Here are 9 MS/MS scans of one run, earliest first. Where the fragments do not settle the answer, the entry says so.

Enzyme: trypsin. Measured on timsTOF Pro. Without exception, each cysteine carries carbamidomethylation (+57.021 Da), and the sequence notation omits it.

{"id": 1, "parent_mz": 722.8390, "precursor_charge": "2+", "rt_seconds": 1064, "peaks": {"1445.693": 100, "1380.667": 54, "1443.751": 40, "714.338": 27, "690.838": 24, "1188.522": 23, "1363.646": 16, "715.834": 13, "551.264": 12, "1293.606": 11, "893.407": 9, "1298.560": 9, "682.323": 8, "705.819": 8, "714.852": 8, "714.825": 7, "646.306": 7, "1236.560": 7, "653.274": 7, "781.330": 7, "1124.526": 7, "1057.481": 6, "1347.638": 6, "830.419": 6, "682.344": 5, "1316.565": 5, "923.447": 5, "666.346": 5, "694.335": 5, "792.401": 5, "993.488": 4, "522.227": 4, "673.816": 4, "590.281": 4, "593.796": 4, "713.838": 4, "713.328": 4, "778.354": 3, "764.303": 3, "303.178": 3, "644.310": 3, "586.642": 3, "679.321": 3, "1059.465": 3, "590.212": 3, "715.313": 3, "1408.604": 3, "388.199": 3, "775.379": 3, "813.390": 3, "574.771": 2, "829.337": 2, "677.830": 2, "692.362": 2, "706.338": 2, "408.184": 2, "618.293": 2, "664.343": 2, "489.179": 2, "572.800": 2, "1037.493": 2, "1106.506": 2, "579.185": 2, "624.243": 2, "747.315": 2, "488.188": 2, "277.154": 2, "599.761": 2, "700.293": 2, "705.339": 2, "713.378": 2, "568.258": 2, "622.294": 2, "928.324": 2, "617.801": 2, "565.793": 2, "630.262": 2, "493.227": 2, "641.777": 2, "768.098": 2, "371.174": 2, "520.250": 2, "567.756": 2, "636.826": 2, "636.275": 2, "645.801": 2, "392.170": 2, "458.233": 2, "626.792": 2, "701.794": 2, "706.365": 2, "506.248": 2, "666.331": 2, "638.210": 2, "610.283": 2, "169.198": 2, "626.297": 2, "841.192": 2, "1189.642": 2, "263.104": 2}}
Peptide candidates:
  KQMYLQMNNM[+15.9949]K, near certain, 99%
Mods: oxidation on M10
Calculated monoisotopic mass: 1443.6673 Da
Cleavages seen: 9 of 10
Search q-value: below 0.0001
Order not shown by the fragments: N9-M10
Peaks accounted for:
- b3-NH3, 371.174
- b3, 388.199
- y3, 408.184
- y4-CH4SO, 458.233
- int(QMNN), 488.188
- y4, 522.227
- b4, 551.264
- b9-NH3^2, 567.756
- b9-NH3^2 iso1, 568.258
- y5, 653.274
- b5, 664.343
- precursor-CH4SO^2, 690.838
- precursor-H2O^2, 713.838
- precursor-NH3^2, 714.338
- y6-NH3, 764.303
- b6-NH3, 775.379
- y6, 781.330
- b6, 792.401
- y7-CH4SO, 830.419
- b7, 923.447
- b8, 1037.493
- y8, 1057.481
- y9, 1188.522
- b10, 1298.560
- y10, 1316.565

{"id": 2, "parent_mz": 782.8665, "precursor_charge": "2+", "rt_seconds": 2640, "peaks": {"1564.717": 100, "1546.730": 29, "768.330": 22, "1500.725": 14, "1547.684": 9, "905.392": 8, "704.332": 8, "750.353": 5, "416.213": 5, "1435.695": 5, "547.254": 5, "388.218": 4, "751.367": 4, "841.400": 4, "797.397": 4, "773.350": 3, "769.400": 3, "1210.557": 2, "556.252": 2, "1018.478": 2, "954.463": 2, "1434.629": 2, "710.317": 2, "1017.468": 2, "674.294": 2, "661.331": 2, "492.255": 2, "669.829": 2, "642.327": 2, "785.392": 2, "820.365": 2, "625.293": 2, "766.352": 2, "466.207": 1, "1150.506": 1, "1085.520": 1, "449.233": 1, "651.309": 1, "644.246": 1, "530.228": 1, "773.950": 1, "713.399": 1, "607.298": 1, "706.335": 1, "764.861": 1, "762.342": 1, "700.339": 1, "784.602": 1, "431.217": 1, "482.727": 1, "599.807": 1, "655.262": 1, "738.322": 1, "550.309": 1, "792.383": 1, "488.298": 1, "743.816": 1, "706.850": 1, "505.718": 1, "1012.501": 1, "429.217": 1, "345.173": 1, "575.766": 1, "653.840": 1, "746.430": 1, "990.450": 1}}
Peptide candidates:
  TSNLMLHPDFM[+15.9949]SR, very likely, 90%
Mods: oxidation on M11
Calculated monoisotopic mass: 1563.7174 Da
Cleavages seen: 5 of 12
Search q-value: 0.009
Order not shown by the fragments: T1-L4, P8-D9, F10-R13
Peaks accounted for:
- a4, 388.218
- b4, 416.213
- y4-CH4SO, 492.255
- b5-NH3, 530.228
- b5, 547.254
- y4, 556.252
- b6-H2O, 642.327
- y6-CH4SO, 704.332
- y6, 768.330
- a7, 769.400
- b7, 797.397
- y7-CH4SO, 841.400
- y7, 905.392
- y8, 1018.478
- y9-CH4SO, 1085.520
- precursor, 1564.717

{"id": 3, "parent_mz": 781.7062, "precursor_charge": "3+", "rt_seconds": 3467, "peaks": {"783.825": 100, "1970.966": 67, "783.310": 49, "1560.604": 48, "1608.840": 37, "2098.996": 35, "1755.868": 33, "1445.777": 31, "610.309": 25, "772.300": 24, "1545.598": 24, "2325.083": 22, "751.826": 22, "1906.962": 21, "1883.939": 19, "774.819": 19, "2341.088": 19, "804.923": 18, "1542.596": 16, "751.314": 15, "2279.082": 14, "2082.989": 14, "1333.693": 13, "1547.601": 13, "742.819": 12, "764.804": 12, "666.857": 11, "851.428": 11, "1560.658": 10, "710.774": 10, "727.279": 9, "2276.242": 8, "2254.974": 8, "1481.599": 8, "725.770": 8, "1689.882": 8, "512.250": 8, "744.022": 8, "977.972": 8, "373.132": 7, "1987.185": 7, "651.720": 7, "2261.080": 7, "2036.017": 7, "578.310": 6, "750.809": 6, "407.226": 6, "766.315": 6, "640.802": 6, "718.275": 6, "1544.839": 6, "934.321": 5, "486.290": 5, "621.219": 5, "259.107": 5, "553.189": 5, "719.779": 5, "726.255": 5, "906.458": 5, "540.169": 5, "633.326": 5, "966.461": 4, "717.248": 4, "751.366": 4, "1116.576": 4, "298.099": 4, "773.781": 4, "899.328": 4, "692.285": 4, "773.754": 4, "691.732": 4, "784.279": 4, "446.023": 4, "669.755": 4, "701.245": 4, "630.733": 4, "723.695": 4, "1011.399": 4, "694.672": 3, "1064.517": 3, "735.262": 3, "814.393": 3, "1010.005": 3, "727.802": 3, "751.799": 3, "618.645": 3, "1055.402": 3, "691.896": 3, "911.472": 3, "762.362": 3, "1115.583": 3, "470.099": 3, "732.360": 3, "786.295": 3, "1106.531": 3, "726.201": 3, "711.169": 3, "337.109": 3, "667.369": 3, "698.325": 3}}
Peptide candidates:
  GGEESQM[+15.9949]YLIRPDPLSM[+15.9949]PYK, near certain, 99%
Mods: oxidation on M7 and oxidation on M17
Calculated monoisotopic mass: 2342.0923 Da
Cleavages seen: 11 of 19
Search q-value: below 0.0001
Order not shown by the fragments: G1-E4, P14-M17, P18-K20
Peaks accounted for:
- b4, 373.132
- y3, 407.226
- y10-CH4SO^2, 578.310
- y10^2, 610.309
- b11^2, 640.802
- y11^2, 666.857
- b7-H2O, 717.248
- b7, 735.262
- y13^2, 804.923
- y7, 851.428
- y8, 966.461
- b9, 1011.399
- y18-NH3^2, 1106.531
- y12, 1445.777
- y13-CH4SO, 1544.839
- y13, 1608.840
- y14, 1755.868
- y15, 1883.939
- y16-CH4SO, 1906.962
- y16, 1970.966
- y17-CH4SO, 2036.017
- y17-NH3, 2082.989

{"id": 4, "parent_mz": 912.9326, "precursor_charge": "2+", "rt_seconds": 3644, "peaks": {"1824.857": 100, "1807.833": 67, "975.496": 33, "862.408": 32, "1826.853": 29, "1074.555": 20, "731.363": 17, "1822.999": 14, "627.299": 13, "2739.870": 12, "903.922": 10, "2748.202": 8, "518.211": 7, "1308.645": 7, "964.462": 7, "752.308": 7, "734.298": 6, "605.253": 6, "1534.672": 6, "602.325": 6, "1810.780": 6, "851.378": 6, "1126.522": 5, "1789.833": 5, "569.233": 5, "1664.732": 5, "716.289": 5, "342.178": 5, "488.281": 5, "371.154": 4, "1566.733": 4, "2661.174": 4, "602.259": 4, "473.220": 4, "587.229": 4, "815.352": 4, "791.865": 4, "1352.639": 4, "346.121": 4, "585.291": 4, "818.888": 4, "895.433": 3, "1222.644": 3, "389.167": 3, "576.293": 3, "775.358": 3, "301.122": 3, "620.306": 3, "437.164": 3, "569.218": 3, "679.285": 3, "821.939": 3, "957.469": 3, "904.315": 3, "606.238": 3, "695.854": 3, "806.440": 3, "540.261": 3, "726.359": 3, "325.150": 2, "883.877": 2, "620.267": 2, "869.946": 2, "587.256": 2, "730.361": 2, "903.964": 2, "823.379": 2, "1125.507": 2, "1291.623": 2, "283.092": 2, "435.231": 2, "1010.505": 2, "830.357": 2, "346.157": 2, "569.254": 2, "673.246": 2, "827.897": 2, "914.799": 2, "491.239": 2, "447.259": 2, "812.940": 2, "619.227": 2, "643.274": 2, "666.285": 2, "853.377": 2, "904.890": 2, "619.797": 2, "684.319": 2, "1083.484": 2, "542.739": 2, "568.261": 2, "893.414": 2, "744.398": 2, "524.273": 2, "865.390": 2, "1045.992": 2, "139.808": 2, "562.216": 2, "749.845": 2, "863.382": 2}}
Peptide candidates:
  QNVMNLDFHVSETYK, very likely, 90%
Mods: none
Calculated monoisotopic mass: 1823.8512 Da
Cleavages seen: 9 of 14
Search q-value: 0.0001
Order not shown by the fragments: Q1-N2, F8-H9, E12-K15
Peaks accounted for:
- b3-NH3, 325.150
- b3, 342.178
- b4, 473.220
- y4, 540.261
- b5-H2O, 569.254
- b5, 587.256
- y10^2, 619.797
- y5, 627.299
- y6, 726.359
- b13-NH3^2, 749.845
- y13^2, 791.865
- b7, 815.352
- precursor-H2O^2, 903.922
- y8, 1010.505
- y9, 1125.507
- y11, 1352.639

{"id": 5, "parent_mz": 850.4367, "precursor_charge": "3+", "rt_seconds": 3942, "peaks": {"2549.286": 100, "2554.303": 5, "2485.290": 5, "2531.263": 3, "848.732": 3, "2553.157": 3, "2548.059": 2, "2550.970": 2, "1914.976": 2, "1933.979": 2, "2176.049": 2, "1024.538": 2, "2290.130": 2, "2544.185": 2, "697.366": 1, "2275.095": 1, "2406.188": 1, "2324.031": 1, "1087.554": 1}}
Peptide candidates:
  KMNELGEEVKPHFM[+15.9949]AIFSAVQK, toss-up, 55%
  KM[+15.9949]NELGEEVKPHFMAIFSAVQK, long shot, 5%
The doubt is over which residue is modified.
Peaks accounted for, assuming the first:
- y17, 1933.979
- b19, 2176.049
- b20, 2275.095
- y20, 2290.130
- precursor, 2549.286

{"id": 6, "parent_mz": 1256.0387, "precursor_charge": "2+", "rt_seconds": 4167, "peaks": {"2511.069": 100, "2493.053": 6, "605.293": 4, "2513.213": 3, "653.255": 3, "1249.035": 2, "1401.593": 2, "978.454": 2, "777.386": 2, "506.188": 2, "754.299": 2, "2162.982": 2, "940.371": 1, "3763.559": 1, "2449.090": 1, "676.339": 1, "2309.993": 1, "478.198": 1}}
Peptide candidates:
  DSM[+15.9949]GVFTDAGLM[+15.9949]FESNTAGGTNTR, very likely, 90%
Mods: oxidation on M3 and oxidation on M12
Calculated monoisotopic mass: 2510.0690 Da
Cleavages seen: 9 of 23
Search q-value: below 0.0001
Order not shown by the fragments: D1-V5, D8-A9, G10-L11, M12-E14, S15-N16, G19-R24
Peaks accounted for:
- b5, 506.188
- y6, 605.293
- b6, 653.255
- y7, 676.339
- b7, 754.299
- y8, 777.386
- b9, 940.371
- y10, 978.454
- y13, 1401.593
- precursor, 2511.069

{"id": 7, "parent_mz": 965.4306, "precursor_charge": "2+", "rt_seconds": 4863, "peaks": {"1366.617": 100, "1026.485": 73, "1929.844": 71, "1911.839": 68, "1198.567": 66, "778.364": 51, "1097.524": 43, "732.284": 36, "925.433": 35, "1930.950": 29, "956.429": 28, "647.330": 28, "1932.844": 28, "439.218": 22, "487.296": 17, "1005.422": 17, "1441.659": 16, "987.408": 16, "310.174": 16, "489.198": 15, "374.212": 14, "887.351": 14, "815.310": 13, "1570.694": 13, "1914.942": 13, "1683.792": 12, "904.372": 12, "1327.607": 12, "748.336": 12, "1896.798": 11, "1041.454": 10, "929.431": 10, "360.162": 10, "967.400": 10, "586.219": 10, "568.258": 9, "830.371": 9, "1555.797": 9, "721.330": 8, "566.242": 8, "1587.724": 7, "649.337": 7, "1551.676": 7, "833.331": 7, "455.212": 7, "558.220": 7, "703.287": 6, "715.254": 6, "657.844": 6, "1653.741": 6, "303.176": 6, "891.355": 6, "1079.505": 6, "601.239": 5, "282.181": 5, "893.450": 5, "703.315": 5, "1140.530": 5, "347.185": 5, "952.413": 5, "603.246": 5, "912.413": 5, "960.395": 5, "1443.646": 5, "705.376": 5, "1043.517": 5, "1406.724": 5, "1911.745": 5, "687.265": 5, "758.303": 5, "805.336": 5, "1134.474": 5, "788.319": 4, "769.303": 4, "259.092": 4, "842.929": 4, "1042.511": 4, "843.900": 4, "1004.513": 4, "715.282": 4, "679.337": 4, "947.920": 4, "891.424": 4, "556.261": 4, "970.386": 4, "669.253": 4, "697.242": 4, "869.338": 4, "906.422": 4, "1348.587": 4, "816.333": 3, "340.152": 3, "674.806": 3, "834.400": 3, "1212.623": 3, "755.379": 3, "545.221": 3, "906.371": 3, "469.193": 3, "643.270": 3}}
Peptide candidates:
  MDLENETATFMCLAQR, near certain, 99%
Mods: only the fixed ones
Calculated monoisotopic mass: 1928.8431 Da
Cleavages seen: 13 of 15
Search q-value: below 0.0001
Order not shown by the fragments: M1-D2, Q15-R16
Peaks accounted for:
- y2, 303.176
- b3, 360.162
- y3, 374.212
- y4, 487.296
- b4, 489.198
- b5-NH3, 586.219
- b5, 603.246
- y5, 647.330
- b6-NH3, 715.254
- y12^2, 721.330
- b6, 732.284
- y6, 778.364
- a7, 805.336
- b7-H2O, 815.310
- b7, 833.331
- b8-NH3, 887.351
- b8, 904.372
- y7, 925.433
- precursor-H2O^2, 956.429
- b9-H2O, 987.408
- b9, 1005.422
- y8, 1026.485
- y9-H2O, 1079.505
- y9, 1097.524
- b10-H2O, 1134.474
- y10, 1198.567
- y11, 1327.607
- y12, 1441.659
- y13, 1570.694
- y14, 1683.792
- precursor, 1929.844

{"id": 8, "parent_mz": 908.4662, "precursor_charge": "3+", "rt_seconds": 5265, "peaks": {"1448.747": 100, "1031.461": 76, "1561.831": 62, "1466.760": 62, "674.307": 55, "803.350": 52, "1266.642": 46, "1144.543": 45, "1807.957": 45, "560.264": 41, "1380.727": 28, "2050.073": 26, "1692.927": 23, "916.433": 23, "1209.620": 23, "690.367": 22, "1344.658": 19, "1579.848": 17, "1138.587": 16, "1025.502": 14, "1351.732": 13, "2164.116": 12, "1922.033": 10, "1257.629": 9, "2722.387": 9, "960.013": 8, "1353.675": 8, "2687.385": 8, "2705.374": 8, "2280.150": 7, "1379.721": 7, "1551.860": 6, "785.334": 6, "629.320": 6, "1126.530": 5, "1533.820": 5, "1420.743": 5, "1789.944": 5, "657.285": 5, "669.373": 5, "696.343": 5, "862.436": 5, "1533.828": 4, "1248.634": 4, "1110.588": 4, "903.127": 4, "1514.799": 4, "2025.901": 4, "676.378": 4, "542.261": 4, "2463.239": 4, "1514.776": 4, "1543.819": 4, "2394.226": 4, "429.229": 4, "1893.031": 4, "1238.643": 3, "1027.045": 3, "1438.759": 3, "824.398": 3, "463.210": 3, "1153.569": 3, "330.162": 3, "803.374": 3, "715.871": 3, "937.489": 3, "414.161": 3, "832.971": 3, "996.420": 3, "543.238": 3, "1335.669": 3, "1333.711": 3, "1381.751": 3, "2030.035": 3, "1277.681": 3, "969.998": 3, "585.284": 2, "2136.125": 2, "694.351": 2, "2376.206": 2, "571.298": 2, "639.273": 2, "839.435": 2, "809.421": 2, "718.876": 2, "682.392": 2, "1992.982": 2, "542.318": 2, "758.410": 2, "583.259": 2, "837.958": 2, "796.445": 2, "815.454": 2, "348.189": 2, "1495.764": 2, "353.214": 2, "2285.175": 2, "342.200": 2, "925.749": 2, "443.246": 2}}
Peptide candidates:
  TDIIGGHPAYIAGLSLLDLENPDSNK, near certain, 99%
Mods: none
Calculated monoisotopic mass: 2722.3814 Da
Cleavages seen: 19 of 25
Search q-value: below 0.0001
Order not shown by the fragments: T1-I3, G5-H7, P8-A9, N25-K26
Peaks accounted for:
- b3, 330.162
- int(DII), 342.200
- y3, 348.189
- int(NPDS), 414.161
- b4, 443.246
- y4, 463.210
- y5-H2O, 542.261
- y5-NH3, 543.238
- y5, 560.264
- y11^2, 629.320
- y6-NH3, 657.285
- y6, 674.307
- b14^2, 690.367
- b7, 694.351
- y7-H2O, 785.334
- y7, 803.350
- b17-H2O^2, 837.958
- b9, 862.436
- y8, 916.433
- b10, 1025.502
- y9, 1031.461
- a11, 1110.588
- y10-H2O, 1126.530
- b11, 1138.587
- y10, 1144.543
- b12, 1209.620
- a13, 1238.643
- b13-H2O, 1248.634
- y11, 1257.629
- b13, 1266.642
- y12, 1344.658
- a14, 1351.732
- b14, 1379.721
- a15, 1438.759
- b15-H2O, 1448.747
- b15, 1466.760
- y14, 1514.776
- b16-H2O, 1561.831
- b16, 1579.848
- b17, 1692.927
- b18-H2O, 1789.944
- b18, 1807.957
- y19, 2030.035
- b20, 2050.073
- a21, 2136.125
- b21, 2164.116
- b23, 2376.206
- y23, 2394.226
- b24, 2463.239

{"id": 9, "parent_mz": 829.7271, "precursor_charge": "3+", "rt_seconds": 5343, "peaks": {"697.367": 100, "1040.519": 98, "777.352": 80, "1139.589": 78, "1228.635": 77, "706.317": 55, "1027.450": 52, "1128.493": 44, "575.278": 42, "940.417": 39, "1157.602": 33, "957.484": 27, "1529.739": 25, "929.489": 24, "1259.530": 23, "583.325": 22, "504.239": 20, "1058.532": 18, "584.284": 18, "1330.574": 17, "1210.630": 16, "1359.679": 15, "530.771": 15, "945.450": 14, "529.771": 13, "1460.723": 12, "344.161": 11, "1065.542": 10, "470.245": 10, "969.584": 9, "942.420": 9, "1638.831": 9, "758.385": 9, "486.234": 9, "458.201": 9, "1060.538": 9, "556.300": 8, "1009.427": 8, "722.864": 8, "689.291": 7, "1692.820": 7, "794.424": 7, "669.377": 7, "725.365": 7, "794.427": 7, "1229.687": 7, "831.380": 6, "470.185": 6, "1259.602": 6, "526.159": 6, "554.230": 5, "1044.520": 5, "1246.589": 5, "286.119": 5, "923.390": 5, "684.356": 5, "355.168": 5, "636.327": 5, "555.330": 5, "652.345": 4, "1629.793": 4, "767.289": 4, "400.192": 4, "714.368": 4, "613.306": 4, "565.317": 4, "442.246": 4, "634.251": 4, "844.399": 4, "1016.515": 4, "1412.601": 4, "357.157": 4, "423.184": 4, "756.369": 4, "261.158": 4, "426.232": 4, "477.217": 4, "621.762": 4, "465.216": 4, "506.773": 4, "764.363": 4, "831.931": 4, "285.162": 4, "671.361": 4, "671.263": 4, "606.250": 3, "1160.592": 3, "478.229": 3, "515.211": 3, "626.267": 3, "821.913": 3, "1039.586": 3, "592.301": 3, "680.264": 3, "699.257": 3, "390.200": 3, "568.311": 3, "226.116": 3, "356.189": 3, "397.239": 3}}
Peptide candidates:
  LPQMINPYTVAMTSYAMANENK, near certain, 99%
Mods: none
Calculated monoisotopic mass: 2486.1644 Da
Cleavages seen: 17 of 21
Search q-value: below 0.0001
Order not shown by the fragments: L1-M4, N21-K22
Peaks accounted for:
- y2, 261.158
- int(PQM), 357.157
- y3, 390.200
- int(TSYA), 423.184
- a4, 442.246
- b4, 470.245
- y4-H2O, 486.234
- y4, 504.239
- a5, 555.330
- b5-H2O, 565.317
- y5, 575.278
- b5, 583.325
- int(PQMIN), 584.284
- y11-NH3^2, 621.762
- a6, 669.377
- y6-NH3, 689.291
- b6, 697.367
- y6, 706.317
- y7, 777.352
- b7, 794.424
- y8-NH3, 923.390
- a8, 929.489
- y8, 940.417
- b8, 957.484
- y9-H2O, 1009.427
- y9, 1027.450
- b9-H2O, 1040.519
- b9, 1058.532
- y10, 1128.493
- b10-H2O, 1139.589
- b10, 1157.602
- b11-H2O, 1210.630
- b11, 1228.635
- y11, 1259.530
- y12, 1330.574
- b12, 1359.679
- y13-NH3, 1412.601
- b13, 1460.723
- b14-H2O, 1529.739
- b15-H2O, 1692.820